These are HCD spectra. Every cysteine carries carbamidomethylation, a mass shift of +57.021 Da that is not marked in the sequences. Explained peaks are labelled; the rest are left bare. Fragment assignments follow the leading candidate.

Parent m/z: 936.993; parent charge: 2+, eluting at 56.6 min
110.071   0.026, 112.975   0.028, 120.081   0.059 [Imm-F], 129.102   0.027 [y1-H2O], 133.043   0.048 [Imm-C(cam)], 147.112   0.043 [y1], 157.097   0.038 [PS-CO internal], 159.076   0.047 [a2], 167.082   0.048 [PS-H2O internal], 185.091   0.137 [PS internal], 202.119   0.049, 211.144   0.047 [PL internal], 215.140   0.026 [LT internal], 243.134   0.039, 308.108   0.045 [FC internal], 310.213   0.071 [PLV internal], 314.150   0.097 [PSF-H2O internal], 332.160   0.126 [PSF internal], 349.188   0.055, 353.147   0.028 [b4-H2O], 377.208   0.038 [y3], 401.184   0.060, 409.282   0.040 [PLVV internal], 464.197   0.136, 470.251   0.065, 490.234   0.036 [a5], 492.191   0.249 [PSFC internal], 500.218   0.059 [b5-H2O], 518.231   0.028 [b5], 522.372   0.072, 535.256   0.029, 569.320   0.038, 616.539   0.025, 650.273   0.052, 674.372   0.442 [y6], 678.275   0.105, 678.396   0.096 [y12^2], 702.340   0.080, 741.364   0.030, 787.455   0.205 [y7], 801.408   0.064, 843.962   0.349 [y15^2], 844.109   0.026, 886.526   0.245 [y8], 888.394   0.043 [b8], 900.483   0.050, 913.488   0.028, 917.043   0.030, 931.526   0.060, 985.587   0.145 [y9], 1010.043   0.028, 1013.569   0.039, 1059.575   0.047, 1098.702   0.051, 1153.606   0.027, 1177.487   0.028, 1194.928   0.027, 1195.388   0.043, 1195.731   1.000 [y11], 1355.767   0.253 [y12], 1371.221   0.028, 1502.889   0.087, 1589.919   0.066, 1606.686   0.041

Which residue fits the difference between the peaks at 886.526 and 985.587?
The residue mass of valine (V) is 99.068, which matches the gap of 99.061.

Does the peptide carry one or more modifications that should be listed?
Affirmative: deamidation on N1.

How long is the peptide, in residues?
17 residues.

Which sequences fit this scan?
N(deam)APSFCPLVVLPSLTEK, probability 0.99

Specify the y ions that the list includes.
y1, y3, y6, y7, y8, y9, y11, y12 and y15.

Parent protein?
Thyroglobulin (TG, P01266), residues 2071 to 2087.